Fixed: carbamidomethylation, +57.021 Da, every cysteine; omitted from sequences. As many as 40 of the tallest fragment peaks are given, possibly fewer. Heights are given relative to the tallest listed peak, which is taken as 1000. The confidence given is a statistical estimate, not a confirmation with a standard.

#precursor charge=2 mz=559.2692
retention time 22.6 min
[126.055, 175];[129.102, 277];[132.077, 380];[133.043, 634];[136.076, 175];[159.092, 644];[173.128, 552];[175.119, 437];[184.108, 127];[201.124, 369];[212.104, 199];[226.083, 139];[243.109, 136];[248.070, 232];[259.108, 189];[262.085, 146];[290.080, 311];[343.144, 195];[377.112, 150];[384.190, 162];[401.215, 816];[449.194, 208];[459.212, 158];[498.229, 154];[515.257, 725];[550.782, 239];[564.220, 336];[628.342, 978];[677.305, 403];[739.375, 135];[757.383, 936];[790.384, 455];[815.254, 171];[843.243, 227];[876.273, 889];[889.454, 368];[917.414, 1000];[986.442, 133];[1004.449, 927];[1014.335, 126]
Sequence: LSCELNPER (confidence 0.99)
Modified residues: only the fixed ones; Formula: C45H76N14O17S; Share of listed intensity explained: 63%; Bond coverage: 7 of 8; From protein: Dipeptidyl peptidase 4 (DPP4, P27487); Species: Homo sapiens; Observed mass: 1116.524 Da; Cleavage: one end was not made by the enzyme; Order not fixed by the main ion series: P7-E8
Annotated peaks:
[126.055, 175] <?>;[129.102, 277] <?>;[132.077, 380] <?>;[133.043, 634] <immonium C(cam)>;[136.076, 175] <?>;[159.092, 644] <?>;[173.128, 552] <a2>;[175.119, 437] <y1>;[184.108, 127] <int. NP-CO>;[201.124, 369] <b2>;[212.104, 199] <int. NP>;[226.083, 139] <?>;[243.109, 136] <?>;[248.070, 232] <int. SC>;[259.108, 189] <?>;[262.085, 146] <int. CE-CO>;[290.080, 311] <int. CE>;[343.144, 195] <b3-H2O>;[377.112, 150] <int. SCE>;[384.190, 162] <y3-NH3>;[401.215, 816] <y3>;[449.194, 208] <?>;[459.212, 158] <y7²⁺>;[498.229, 154] <y4-NH3>;[515.257, 725] <y4>;[550.782, 239] <?>;[564.220, 336] <?>;[628.342, 978] <y5>;[677.305, 403] <?>;[739.375, 135] <y6-H2O>;[757.383, 936] <y6>;[790.384, 455] <?>;[815.254, 171] <?>;[843.243, 227] <?>;[876.273, 889] <?>;[889.454, 368] <?>;[917.414, 1000] <y7>;[986.442, 133] <y8-H2O>;[1004.449, 927] <y8>;[1014.335, 126] <?>

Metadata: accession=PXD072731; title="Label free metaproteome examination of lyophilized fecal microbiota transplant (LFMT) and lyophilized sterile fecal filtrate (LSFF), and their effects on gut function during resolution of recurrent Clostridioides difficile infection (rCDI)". The origin of the sample is Homo sapiens. Cleaved with trypsin. Acquisition: HCD on Orbitrap Exploris 480.